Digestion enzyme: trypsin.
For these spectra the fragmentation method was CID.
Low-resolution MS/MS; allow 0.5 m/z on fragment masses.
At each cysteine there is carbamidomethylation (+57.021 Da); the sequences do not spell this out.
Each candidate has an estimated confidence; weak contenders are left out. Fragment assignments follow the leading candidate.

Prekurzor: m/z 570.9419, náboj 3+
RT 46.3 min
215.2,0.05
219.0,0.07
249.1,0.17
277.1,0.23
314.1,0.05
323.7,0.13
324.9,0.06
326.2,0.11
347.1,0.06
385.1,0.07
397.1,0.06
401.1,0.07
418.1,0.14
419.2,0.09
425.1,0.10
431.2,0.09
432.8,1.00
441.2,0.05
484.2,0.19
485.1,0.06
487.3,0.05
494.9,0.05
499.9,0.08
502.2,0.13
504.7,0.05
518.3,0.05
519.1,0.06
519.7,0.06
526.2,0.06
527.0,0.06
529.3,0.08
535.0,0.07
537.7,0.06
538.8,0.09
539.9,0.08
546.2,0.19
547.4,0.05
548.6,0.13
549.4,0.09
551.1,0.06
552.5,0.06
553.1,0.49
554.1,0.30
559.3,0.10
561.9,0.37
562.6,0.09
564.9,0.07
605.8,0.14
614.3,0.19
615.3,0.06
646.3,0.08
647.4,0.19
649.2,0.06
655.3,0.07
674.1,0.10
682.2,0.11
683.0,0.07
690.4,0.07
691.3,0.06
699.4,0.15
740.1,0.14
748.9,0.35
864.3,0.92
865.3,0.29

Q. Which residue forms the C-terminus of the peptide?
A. Arginine (R).

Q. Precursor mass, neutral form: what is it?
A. That works out to 1709.804 Da: (m/z − 1.00728) × 3.

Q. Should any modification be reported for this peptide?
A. Yes. Reportable: oxidation on M6.

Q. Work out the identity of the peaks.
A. 347.1 y3 +DGR; 418.1 y4 +A; 546.2 y5 +Q; 674.1 y6 +Q; 614.3 y10 2+; 699.4 y12 2+ +AV; 748.9 y13 2+ +V; 215.2 b2 +TL; 314.1 b3 +V; 385.1 b4 +A; 484.2 b5 +V; 647.4 b11 2+; 401.1 y4-NH3; 485.1 b5 isotope; 547.4 y5 isotope

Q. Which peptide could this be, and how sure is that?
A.
- TLVAVM(ox)ENYQQADGR, probability 99%